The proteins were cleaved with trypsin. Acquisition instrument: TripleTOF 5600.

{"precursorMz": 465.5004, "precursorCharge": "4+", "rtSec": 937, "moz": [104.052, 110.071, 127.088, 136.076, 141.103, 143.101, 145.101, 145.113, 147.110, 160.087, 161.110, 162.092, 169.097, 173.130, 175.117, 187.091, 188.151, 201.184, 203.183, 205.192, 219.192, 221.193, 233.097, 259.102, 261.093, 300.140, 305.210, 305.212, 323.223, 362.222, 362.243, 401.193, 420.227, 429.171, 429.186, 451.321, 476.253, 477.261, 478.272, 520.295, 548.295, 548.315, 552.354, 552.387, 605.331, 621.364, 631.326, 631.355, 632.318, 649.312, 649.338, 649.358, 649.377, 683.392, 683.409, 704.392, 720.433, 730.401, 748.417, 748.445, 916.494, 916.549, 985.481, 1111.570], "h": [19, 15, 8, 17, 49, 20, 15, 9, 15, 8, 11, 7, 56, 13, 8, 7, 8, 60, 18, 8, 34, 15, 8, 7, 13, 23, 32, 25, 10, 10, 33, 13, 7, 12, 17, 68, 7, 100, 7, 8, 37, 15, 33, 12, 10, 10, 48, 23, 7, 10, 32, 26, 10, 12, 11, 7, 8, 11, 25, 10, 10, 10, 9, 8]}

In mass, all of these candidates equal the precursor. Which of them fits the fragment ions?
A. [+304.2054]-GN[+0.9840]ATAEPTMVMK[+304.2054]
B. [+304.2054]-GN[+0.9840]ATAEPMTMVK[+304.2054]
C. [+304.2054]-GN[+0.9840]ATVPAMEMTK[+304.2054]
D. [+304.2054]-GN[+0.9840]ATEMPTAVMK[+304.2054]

Which one? C, [+304.2054]-GN[+0.9840]ATVPAMEMTK[+304.2054]. b and y ions with a match: 4 for A, 4 for B, 8 for C and 4 for D.

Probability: 0.98
Assigned peaks: 104.05 (imm. M) | 305.21 (cleaved tag) | 451.32 (y1) | 477.26 (b2) | 520.30 (a3) | 548.30 (b3) | 631.33 (b4-H2O) | 632.32 (b4-NH3) | 649.34 (b4) | 683.41 (y3) | 730.40 (b5-H2O) | 748.42 (b5) | 916.49 (b7) | 1111.57 (y7)